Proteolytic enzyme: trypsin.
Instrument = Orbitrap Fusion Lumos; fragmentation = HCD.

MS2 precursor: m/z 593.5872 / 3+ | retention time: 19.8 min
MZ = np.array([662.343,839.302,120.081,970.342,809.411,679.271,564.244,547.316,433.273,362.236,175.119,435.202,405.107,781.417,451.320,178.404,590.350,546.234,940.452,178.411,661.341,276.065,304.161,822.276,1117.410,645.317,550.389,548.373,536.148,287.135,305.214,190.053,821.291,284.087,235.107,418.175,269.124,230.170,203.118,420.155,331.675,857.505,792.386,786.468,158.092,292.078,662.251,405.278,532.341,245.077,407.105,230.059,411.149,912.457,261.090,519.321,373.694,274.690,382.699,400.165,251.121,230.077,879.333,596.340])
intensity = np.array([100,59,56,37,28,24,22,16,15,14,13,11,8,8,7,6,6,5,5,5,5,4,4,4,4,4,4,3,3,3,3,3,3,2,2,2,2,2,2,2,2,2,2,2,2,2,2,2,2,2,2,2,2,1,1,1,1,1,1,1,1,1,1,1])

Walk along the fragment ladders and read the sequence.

For the precursor at m/z 593.5872 in charge state 3+, the neutral mass is 1777.740 Da.

y series, read from the C-terminus, beginning at water plus a proton (19.018):
y1 175.119: +156.101 = R
y2 304.161: +129.042 = E
y3 435.202: +131.041 = M
y4 564.244: +129.042 = E
y5 679.271: +115.027 = D
y6 839.302: +160.031 = C(+57.02)
y7 970.342: +131.040 = M
y8 1117.410: +147.068 = F
Gap from the last y ion to MH+: 661.34 = residues left unassigned

b-ion ladder, read starting at the N-terminus, from a single proton (1.007):
b1 362.236: +361.229 = G with the terminal +304.21
b2 433.273: +71.037 = A
b3 547.316: +114.043 = N
b4 662.343: +115.027 = D
b5 809.411: +147.068 = F
b6 940.452: +131.041 = M

Result: (tmtpro)-GANDFMC(cam)DEMER, 1777.739 Da (calculated).

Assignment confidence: 99%
Peak identities: 175.119 = y1 +R, 304.161 = y2 +E, 435.202 = y3 +M, 564.244 = y4 +E, 679.271 = y5 +D, 839.302 = y6 +C(cam), 420.155 = y6++, 970.342 = y7 +M, 1117.410 = y8 +F, 362.236 = b1 +(tmtpro)-G, 433.273 = b2 +A, 547.316 = b3 +N, 662.343 = b4 +D, 809.411 = b5 +F, 940.452 = b6 +M, 158.092 = y1-NH3, 287.135 = y2-NH3, 418.175 = y3-NH3, 546.234 = y4-H2O, 662.251 = y5-NH3, 821.291 = y6-H2O, 822.276 = y6-NH3, 411.149 = y6-H2O++, 645.317 = b4-NH3, 792.386 = b5-NH3, 405.278 = a2, 519.321 = a3, 781.417 = a5, 912.457 = a6, 230.077 = internal ND, 245.077 = internal DE, 261.090 = internal EM, 276.065 = internal C(cam)D, 292.078 = internal MC(cam), 405.107 = internal C(cam)DE, 407.105 = internal MC(cam)D, 536.148 = internal MC(cam)DE, 120.081 = imm(F), 305.214 = intact tag